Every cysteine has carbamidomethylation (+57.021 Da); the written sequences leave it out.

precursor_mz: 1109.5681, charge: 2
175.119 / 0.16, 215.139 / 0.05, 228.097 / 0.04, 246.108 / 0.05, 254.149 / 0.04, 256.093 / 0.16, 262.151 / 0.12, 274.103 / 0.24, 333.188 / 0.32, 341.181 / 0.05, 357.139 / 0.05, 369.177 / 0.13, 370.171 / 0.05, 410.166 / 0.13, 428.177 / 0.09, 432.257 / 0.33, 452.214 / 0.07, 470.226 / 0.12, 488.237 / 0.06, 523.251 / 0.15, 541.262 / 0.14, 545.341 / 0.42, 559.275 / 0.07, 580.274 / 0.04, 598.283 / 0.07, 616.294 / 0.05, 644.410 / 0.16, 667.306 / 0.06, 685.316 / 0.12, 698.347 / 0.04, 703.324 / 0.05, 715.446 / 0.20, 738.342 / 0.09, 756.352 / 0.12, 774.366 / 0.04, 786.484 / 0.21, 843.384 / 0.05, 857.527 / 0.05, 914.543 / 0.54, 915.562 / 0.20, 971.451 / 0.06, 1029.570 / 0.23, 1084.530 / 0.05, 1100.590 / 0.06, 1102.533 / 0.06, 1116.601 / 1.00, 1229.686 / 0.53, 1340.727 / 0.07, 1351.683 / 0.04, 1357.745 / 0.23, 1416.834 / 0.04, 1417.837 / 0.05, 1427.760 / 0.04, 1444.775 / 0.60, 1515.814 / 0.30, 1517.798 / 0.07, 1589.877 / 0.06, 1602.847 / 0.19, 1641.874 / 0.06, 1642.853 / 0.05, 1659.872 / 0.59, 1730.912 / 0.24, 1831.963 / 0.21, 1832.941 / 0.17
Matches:
* DGTITAGSASQISDGAAAVIVASR	almost certain, 99%
Formula: C91H156N28O36
Error: -0.9 ppm
Protein match: Probable acetyl-CoA acetyltransferase (atoB, Q0RDD4)
Observed mass: 2217.122 Da
Residues the ladder does not order: D1-T3
Identified fragments: 1116.601 y12 | 1444.775 y15 | 1659.872 y18 | 914.543 y10 | 1229.686 y13 | 545.341 y5 | 432.257 y4 | 333.188 y3 | 1515.814 y16 | 274.103 b3 | 1730.912 y19 | 1029.570 y11 | 1357.745 y14 | 1831.963 y20 | 786.484 y8 | 715.446 y7 | 1602.847 y17 | 256.093 b3-H2O | 644.410 y6 | 175.119 y1 | 541.262 b6-H2O | 369.177 b4-H2O | 756.352 b9-H2O | 262.151 y2 | 685.316 b8-H2O | 470.226 b5-H2O | 598.283 b7-H2O | 559.275 b6 | 1340.727 y14-NH3 | 971.451 b11-H2O | 488.237 b5 | 1102.533 b12 | 857.527 y9 | 1642.853 y18-NH3 | 1084.530 b12-H2O | 843.384 b10-H2O | 215.139 internal TI | 616.294 b7 | 703.324 b8 | 246.108 a3 | 774.366 b9 | 1427.760 y15-NH3

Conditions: The sample originates from Frankia alni ACN14a. Conditions of this sample: strain: ACN14a. The digesting enzyme was trypsin. The instrument in this experiment was Q Exactive.